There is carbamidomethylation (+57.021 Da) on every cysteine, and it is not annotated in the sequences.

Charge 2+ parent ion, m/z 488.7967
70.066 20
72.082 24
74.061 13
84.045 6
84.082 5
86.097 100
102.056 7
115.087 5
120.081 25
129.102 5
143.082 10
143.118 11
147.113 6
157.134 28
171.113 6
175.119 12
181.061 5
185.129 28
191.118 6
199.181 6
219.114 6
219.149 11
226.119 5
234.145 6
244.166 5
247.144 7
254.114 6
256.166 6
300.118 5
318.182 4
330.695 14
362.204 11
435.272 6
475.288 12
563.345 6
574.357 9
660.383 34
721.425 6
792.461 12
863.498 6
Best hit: LAAFVLGASK - 0.99
Elemental formula: C46H77N11O12 | Monoisotopic mass: 975.5753 Da | Precursor mass error: +3.6 ppm | Backbone bonds with an ion: 8 of 9 | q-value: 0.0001
What each peak is:
70.066 20 ?
72.082 24 immonium V
74.061 13 ?
84.045 6 ?
84.082 5 immonium K-17
86.097 100 immonium L/I
102.056 7 ?
115.087 5 int. AA-28
120.081 25 immonium F
129.102 5 y1-18
143.082 10 int. AA
143.118 11 int. LG-28
147.113 6 y1
157.134 28 a2
171.113 6 int. LG
175.119 12 ?
181.061 5 ?
185.129 28 b2
191.118 6 int. AF-28
199.181 6 ?
219.114 6 int. AF
219.149 11 int. FV-28
226.119 5 ?
234.145 6 y2
244.166 5 ?
247.144 7 int. FV
254.114 6 ?
256.166 6 b3
300.118 5 ?
318.182 4 int. AFV
330.695 14 ?
362.204 11 y4
435.272 6 ?
475.288 12 y5
563.345 6 ?
574.357 9 y6
660.383 34 ?
721.425 6 y7
792.461 12 y8
863.498 6 y9

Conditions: Proteolysis was carried out with trypsin. The fragments were produced by HCD.